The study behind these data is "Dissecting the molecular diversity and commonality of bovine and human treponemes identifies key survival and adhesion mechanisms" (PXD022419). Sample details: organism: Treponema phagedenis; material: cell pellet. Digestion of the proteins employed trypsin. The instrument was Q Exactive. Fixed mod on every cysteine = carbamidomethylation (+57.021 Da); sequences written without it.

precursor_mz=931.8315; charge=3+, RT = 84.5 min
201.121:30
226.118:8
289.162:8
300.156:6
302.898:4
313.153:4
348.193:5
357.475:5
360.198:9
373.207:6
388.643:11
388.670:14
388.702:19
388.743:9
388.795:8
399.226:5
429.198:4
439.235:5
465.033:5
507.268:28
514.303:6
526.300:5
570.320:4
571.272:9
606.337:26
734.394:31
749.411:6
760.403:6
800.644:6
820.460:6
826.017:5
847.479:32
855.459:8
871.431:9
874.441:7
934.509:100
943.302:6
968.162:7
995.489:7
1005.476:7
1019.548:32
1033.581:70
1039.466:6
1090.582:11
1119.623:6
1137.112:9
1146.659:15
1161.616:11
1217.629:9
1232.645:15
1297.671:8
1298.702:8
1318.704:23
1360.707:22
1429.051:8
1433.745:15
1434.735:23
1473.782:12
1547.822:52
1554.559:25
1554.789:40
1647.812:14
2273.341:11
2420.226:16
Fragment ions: y3 +GGR (289.162) | y4 +A (360.198) | y5 +F (507.268) | y6 +V (606.337) | y7 +Q (734.394) | y8 +L (847.479) | y9 +S (934.509) | y10 +V (1033.581) | y11 +I (1146.659) | y13 +GD (1318.704) | y14 +D (1433.745) | b2 +TV (201.121) | b3 +F (348.193) | b16 (1647.812) | b23++ (1217.629) | internal-AEV (300.156) | internal-TSLA (373.207)
ID: TVFGTSLAEVNKLDGDIVSLQVFAGGR, probability 0.99
Chemical formula: C124H201N33O40
Precursor mass error: +0.6 ppm
Intensity explained: 45%
From protein: V-type ATP synthase beta chain (atpB, A0A0B7GT84)
Location: 33-59
Order taken from the database: T1-V2, G4-L13, G15-D16, G25-R27